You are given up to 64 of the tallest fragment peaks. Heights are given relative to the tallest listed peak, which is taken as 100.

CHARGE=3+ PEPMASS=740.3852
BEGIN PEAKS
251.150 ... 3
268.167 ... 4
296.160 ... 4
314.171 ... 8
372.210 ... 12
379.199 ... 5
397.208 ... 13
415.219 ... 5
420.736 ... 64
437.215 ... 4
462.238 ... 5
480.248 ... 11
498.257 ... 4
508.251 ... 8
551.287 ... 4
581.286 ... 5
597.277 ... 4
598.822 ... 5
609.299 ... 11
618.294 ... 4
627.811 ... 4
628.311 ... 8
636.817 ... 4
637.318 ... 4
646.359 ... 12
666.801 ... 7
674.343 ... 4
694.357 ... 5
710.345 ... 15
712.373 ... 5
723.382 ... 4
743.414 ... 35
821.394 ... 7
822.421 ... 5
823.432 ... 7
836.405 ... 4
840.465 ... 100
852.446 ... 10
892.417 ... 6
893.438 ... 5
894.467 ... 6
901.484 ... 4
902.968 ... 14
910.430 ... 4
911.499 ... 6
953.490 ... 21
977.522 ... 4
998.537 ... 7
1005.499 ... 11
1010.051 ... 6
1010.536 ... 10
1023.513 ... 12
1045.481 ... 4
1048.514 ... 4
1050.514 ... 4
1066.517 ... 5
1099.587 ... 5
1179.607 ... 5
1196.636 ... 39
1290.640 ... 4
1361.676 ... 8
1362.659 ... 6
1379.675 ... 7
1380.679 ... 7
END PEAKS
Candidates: {"EALTTAADHLPTSAPPPSAMLK": "very high, 99%"}
Modifications: none
Error: +1.5 ppm
Backbone bonds with an ion: 11 of 21
Species: Myxococcus xanthus
Order taken from the database: E1-L3, A6-H9, P17-K22
What each peak is:
251.15	HL internal
296.16	b3-H2O
314.17	b3
372.21	y7²⁺
379.20	PPPS internal
397.21	b4-H2O
415.22	b4
420.74	y8²⁺
437.22	ADHL internal
498.26	b5-H2O
551.29	PTSAPP internal
598.82	y12²⁺
646.36	y6
743.41	y7
823.43	y8-NH3
840.47	y8
852.45	y17²⁺
892.42	b9-H2O
902.97	y18²⁺
910.43	b9
911.50	y9
953.49	y19²⁺
998.54	y10
1005.50	b10-H2O
1023.51	b10
1099.59	y11
1179.61	y12-NH3
1196.64	y12
1290.64	b13-H2O
1361.68	b14-H2O
1379.68	b14
1380.68	b14 13C

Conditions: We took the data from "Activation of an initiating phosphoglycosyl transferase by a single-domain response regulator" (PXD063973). This sample is of Myxococcus xanthus DK 1622 origin. Protein digestion was performed with trypsin. How were the spectra acquired? On Orbitrap Exploris 480, using HCD.